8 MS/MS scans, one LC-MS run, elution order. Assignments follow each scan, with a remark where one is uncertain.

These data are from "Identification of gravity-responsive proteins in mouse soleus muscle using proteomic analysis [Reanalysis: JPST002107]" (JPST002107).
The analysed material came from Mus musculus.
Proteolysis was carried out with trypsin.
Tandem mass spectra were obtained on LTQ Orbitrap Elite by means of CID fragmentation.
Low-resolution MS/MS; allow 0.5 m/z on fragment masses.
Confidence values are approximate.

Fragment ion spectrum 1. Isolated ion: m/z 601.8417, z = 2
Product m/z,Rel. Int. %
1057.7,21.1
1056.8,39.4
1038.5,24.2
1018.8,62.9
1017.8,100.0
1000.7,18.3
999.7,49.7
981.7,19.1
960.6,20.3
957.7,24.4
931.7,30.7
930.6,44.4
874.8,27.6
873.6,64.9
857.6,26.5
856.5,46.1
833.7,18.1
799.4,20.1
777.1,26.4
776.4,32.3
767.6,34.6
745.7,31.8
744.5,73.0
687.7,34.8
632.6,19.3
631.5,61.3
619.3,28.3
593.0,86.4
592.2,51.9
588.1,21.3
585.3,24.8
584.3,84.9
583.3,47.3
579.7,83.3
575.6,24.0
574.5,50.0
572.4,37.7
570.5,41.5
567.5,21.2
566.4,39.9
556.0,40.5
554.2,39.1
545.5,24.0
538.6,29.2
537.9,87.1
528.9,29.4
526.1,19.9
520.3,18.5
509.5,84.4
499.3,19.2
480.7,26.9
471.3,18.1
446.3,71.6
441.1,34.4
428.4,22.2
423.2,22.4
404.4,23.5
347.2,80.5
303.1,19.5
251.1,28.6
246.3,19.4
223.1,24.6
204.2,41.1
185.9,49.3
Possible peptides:
* GAGSGELK[+57.0215]VTVK	moderate, 70%
Peak annotations: y(9) 1017.8, y(10)²⁺ 537.9, prec-H2O²⁺ 593.0, y(9)²⁺ 509.5, y(3) 347.2, y(6) 744.5, y(4) 446.3, y(7) 873.6, y(9) M+1 1018.8, y(5) 631.5, b(9) 856.5, y(8) 930.6, b(7) 572.4, y(6) M+1 745.7, y(8) M+1 931.7, b(11)²⁺ or y(10)-H2O²⁺ 528.9, y(7) M+1 874.8, b(9) M+1 857.6, b(11)-H2O 1038.5, y(4)-H2O or y(7)-H2O²⁺ 428.4, y(2) 246.3, y(5) M+1 632.6

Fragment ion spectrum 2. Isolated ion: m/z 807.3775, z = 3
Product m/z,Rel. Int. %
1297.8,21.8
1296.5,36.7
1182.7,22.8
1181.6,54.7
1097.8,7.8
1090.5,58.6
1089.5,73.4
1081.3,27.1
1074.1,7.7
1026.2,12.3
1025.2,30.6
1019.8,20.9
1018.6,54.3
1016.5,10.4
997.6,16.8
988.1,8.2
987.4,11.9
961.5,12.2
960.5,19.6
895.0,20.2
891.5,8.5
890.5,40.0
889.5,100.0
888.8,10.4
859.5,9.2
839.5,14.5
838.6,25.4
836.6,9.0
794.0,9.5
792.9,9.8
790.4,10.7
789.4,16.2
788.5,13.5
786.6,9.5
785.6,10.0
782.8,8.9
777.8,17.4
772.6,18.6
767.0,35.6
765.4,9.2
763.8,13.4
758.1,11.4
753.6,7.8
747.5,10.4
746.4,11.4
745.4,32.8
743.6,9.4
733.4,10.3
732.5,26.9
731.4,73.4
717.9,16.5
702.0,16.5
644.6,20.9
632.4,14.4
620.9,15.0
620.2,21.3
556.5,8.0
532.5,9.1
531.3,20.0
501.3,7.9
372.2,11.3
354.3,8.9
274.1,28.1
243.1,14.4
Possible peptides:
* [+57.0215]-GKEEMLNQHDYESASLQEVR	weak, 40%
* GK[+57.0215]EEMLNQHDYESASLQEVR	very weak, 30%
Same sequence; the site is what is uncertain.
Peak annotations (best match): y(8) 889.5, y(18)²⁺ 1089.5, y(6) 731.4, y(10) 1181.6, y(9) 1018.6, y(8) M+1 890.5, y(11) 1296.5, b(6) 745.4, y(17)²⁺ 1025.2, y(2) 274.1, y(6) M+1 732.5, y(14)²⁺ 838.6, y(10) M+1 1182.7, b(10)²⁺ 620.2, y(15)²⁺ 895.0, y(4) 531.3, y(16)²⁺ 960.5, b(11)²⁺ 702.0, b(2) 243.1, b(8) 987.4, b(6) M+1 746.4, b(3) 372.2, b(15)²⁺ 888.8, b(7) 859.5, y(4) M+1 532.5, b(14)-H2O²⁺ 836.6, b(3)-H2O 354.3, b(4) 501.3, b(18)²⁺ 1074.1

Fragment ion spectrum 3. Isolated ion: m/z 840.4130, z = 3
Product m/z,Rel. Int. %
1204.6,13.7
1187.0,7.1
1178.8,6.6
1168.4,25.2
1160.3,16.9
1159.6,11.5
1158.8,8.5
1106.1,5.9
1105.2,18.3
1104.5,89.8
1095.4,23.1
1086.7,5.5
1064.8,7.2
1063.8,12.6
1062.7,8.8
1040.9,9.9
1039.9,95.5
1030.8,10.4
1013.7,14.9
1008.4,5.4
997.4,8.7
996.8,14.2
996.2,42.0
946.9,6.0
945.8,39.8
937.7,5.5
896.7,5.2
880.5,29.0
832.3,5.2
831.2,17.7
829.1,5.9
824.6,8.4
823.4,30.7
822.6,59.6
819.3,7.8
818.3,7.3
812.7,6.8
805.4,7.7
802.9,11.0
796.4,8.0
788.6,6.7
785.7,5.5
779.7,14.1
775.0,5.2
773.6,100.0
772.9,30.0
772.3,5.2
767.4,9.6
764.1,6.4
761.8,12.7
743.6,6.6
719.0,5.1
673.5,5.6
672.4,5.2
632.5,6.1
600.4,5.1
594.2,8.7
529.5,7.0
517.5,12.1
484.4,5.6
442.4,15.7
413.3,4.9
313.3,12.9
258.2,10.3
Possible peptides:
* LAQESTMDVENDK[+57.0215]QQLDEKLK	very weak, 30%
* LAQESTMDVE[+57.0215]NDKQQLDEKLK	very weak, 15%
* LAQESTMDVENDKQQLD[+57.0215]EKLK	very weak, 10%
* LAQESTMDVEND[+57.0215]KQQLDEKLK	very weak, 10%
Same sequence; the site is what is uncertain.
Peak annotations (best match): y(17)²⁺ 1039.9, y(18)²⁺ or b(10) 1104.5, y(13)²⁺ 822.6, y(16)²⁺ 996.2, y(15)²⁺ 945.8, y(12)²⁺ 772.9, y(19)²⁺ 1168.4, b(4) 442.4, b(3) 313.3, y(4) 517.5, y(17)-H2O²⁺ 1030.8, y(9)²⁺ 594.2, b(5) 529.5, b(7)-H2O 743.6, y(12)-H2O²⁺ 764.1, y(5) 632.5, b(10)-H2O 1086.7

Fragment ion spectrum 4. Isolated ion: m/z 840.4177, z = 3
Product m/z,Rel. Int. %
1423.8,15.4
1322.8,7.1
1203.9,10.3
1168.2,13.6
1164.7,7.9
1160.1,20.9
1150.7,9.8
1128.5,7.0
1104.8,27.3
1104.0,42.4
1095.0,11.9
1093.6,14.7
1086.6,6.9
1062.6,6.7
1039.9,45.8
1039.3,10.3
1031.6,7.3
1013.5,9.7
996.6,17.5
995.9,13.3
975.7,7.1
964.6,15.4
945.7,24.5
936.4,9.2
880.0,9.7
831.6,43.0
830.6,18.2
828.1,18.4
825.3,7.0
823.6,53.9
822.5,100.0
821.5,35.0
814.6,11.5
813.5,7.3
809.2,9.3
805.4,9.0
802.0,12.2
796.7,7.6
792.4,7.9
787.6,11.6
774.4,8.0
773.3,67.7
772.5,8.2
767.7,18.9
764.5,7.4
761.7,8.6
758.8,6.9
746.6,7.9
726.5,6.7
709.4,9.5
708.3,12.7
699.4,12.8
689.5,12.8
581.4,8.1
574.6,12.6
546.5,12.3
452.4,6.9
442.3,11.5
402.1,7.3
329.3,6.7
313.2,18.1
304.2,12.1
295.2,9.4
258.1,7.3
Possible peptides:
* LAQESTMDVENDKQQLDEK[+57.0215]LK	weak, 50%
* LAQESTMDVENDKQQLDE[+57.0215]KLK	very weak, 15%
Same sequence; the site is what is uncertain.
Peak annotations (best match): y(13)²⁺ 822.5, y(12)²⁺ 773.3, y(17)²⁺ 1039.9, y(18)²⁺ 1104.0, y(15)²⁺ 945.7, b(3) 313.2, b(17)-H2O²⁺ 964.6, y(19)²⁺ 1168.2, y(16)²⁺ 995.9, y(5) 689.5, y(4) 574.6, b(4) 442.3, y(20)²⁺ 1203.9, y(14)²⁺ 880.0, b(3)-H2O 295.2, b(7) 761.7, y(13)-H2O²⁺ 813.5, y(6)²⁺ 402.1, b(9) 975.7, b(10)-H2O 1086.6

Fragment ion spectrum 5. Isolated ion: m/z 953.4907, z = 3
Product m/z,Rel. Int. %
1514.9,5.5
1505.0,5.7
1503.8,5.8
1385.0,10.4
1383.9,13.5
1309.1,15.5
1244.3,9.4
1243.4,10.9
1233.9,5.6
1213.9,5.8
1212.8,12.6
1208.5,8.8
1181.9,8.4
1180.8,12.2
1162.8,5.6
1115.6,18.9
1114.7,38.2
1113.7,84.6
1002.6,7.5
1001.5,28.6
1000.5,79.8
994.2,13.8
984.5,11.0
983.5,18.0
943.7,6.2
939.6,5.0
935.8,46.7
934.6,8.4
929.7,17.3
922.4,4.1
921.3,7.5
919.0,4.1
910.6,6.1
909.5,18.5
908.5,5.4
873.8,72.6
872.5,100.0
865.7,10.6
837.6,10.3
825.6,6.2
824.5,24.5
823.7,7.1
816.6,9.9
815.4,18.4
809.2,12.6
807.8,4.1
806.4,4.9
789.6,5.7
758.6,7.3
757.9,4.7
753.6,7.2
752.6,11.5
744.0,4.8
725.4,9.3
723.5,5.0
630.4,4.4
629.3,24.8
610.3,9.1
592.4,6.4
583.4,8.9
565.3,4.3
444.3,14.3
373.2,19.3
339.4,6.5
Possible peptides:
* AGIPKEEVKEVYMGNVIQGGEGQAPTR with an M+1 precursor	weak, 40%
* AGIPKEEVKEVYMGN[+0.9840]VIQGGEGQAPTR	very weak, 15%
Either deamidation, or the instrument picked a heavier isotope.
Peak annotations (best match): y(9) 872.5, y(11) 1113.7, y(10) 1000.5, y(11) M+1 1114.7, y(10) M+1 1001.5, y(6) 629.3, b(8) 824.5, y(3) 373.2, y(8) 815.4, y(10)-NH3 983.5, b(17)²⁺ or y(26)³⁺ 929.7, y(24)²⁺ 1309.1, y(4) 444.3, y(14) 1383.9, y(12) 1212.8, b(11) 1180.8, y(10)-NH3 M+1 984.5, b(24)²⁺ 1243.4, y(14) M+1 1385.0, b(7) 725.4, b(11) M+1 1181.9, b(9)-H2O 934.6, b(15)²⁺ 823.7, b(4) 339.4, b(8) M+1 825.6, y(12) M+1 1213.9, y(6) M+1 630.4

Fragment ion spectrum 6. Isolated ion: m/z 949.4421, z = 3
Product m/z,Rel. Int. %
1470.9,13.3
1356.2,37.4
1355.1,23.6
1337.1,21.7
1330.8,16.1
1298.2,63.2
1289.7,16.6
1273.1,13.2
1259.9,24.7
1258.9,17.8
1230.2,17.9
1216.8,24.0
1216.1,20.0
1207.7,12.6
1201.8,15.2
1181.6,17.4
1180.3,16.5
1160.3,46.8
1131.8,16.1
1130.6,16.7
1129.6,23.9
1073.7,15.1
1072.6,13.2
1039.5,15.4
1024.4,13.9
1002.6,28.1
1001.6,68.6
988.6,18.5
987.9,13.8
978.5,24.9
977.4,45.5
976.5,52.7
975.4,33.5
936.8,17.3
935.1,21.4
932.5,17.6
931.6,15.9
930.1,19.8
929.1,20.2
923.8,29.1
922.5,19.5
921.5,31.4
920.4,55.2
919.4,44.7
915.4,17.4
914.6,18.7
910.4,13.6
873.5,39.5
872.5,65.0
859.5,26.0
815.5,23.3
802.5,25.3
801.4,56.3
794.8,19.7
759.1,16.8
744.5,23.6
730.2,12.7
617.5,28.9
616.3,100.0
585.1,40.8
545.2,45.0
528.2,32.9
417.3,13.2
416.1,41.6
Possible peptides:
* HDC[+57.0215]DLLREQYEEEQEAK[+57.0215]AELQR	moderate, 70%
Peak annotations: y(5) 616.3, y(8) 1001.6, y(7) 872.5, y(6) 801.4, y(18)²⁺ 1160.3, y(4) 545.2, y(3) 416.1, y(7) M+1 873.5, b(4) 528.2, y(5) M+1 617.5, y(8) M+1 1002.6, b(13)²⁺ 859.5, y(6) M+1 802.5, y(9) 1129.6, y(21)²⁺ 1355.1, b(19)²⁺ 1216.1, b(12)²⁺ 794.8, b(14)-H2O²⁺ 914.6, y(12)²⁺ 759.1, y(9) M+1 1130.6, b(8) 1039.5, b(15)²⁺ 987.9, b(7) 910.4, y(3) M+1 417.3

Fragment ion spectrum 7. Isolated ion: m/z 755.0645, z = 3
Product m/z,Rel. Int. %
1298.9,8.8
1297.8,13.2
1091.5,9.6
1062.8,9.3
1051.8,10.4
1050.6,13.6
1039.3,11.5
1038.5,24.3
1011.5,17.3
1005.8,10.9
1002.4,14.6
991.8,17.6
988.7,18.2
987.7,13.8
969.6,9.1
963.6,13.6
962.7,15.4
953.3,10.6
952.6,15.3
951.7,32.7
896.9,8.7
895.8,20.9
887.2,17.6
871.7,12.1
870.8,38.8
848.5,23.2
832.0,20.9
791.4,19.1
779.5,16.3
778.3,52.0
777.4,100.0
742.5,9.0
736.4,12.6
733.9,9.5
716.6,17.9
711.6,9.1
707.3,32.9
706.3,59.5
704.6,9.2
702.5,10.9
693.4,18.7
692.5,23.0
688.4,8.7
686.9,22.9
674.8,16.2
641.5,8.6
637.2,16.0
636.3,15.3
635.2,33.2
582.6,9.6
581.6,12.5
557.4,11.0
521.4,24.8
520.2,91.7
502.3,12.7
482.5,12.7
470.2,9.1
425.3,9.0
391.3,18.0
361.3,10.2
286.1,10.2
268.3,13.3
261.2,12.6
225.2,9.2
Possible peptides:
* LQGGKDFNMPLTISSLK[+57.0215]DGGK	very weak, 20%
* LQGGKDFNM[+57.0215]PLTISSLKDGGK	very weak, 5%
* LQGGKDFNMPLTISSLKD[+57.0215]GGK	very weak, 5%
Same sequence; the site is what is uncertain.
Peak annotations (best match): y(8) 848.5, b(9) 991.8, y(6) 674.8, b(18)²⁺ 1002.4, y(13)²⁺ 702.5, y(10) 1062.8

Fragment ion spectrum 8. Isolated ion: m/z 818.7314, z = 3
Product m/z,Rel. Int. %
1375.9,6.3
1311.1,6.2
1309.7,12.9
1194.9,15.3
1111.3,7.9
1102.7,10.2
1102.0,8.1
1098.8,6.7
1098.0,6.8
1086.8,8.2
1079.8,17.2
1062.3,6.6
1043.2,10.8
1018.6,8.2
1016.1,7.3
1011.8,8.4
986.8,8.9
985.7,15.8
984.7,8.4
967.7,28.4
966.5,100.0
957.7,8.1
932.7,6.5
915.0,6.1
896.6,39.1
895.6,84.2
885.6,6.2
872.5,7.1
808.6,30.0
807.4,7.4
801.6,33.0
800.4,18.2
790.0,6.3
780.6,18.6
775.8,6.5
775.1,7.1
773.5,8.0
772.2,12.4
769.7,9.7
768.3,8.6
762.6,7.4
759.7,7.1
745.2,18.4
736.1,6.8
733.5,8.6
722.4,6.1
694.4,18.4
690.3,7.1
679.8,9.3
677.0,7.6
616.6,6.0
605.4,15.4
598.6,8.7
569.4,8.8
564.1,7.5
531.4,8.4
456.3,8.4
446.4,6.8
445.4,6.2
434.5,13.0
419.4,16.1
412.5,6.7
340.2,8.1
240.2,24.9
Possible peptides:
* EKSELK[+57.0215]MEIDDLASNMETVSK	weak, 50%
* EKSELKM[+57.0215]EIDDLASNMETVSK	very weak, 10%
Same sequence; the site is what is uncertain.
Peak annotations (best match): y(9) 966.5, y(8) 895.6, y(8) M+1 896.6, y(7) 808.6, y(9) M+1 967.7, b(2)-H2O 240.2, b(13)²⁺ 780.6, y(6) 694.4, b(12)²⁺ 745.2, y(10) 1079.8, y(11) 1194.9, y(4) 434.5, y(12) 1309.7, b(11)-H2O²⁺ 679.8, b(5)-H2O 569.4, b(4)-H2O 456.3, b(19)²⁺ 1111.3, a(4) 446.4, b(12)-H2O²⁺ 736.1, b(11) 1375.9, b(7)-H2O 885.6